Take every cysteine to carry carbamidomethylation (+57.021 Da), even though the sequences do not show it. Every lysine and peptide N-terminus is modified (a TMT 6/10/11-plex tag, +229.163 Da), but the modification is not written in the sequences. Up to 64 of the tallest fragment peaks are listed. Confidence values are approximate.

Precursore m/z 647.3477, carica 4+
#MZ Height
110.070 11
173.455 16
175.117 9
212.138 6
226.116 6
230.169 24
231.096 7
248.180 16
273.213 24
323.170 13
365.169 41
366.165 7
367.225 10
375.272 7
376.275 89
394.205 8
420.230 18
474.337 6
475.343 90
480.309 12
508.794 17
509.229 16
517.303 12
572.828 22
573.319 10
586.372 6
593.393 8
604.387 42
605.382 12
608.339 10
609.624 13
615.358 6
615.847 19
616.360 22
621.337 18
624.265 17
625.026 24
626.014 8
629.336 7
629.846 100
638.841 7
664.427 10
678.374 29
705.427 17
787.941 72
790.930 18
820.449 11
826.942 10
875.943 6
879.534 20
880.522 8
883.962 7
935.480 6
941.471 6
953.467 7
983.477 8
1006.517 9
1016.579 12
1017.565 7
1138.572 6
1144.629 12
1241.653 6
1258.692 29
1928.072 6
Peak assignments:
y1 +K	376.28
y2 +V	475.34
y3 +E	604.39
y4 +T	705.43
y5 +D	820.45
y6 +D	935.48
y7 +A	1006.52
b1 +H	367.23
b2 +I	480.31
b3 +L	593.39
b4 +A	664.43
b6 +TN	879.53
b7 +H	1016.58
b7(2+)	508.79
b8 +Q	1144.63
b8(2+)	572.83
b9 +N	1258.69
b9(2+)	629.85
b9(3+)	420.23
b10(2+) +P	678.37
b12(2+) +PQ	790.93
b14(2+) +AD	883.96
b15(2+) +D	941.47
y3-18	586.37
y15-17(2+)	953.47
b9-17	1241.65
b9-17(2+)	621.34
b16-17(2+)	983.48
PQ internal	226.12
TE internal	231.10
PPQ internal	323.17
PPQA internal	394.21
PPQADD internal	624.27
Imm-H	110.07
whole tag	230.17
Likeliest peptide: HILATNHQNPPQADDTEVK
Chance of being right: 0.99
Alternative assignments: -
Monoisotopic mass: 2585.3604 Da | Precursor error: +0.5 ppm | Matched intensity: 64% | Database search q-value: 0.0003

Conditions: Species sampled: Arabidopsis thaliana. The sample: material: seedling. Peptides were produced with trypsin as the protease. Measured on Q Exactive (HCD).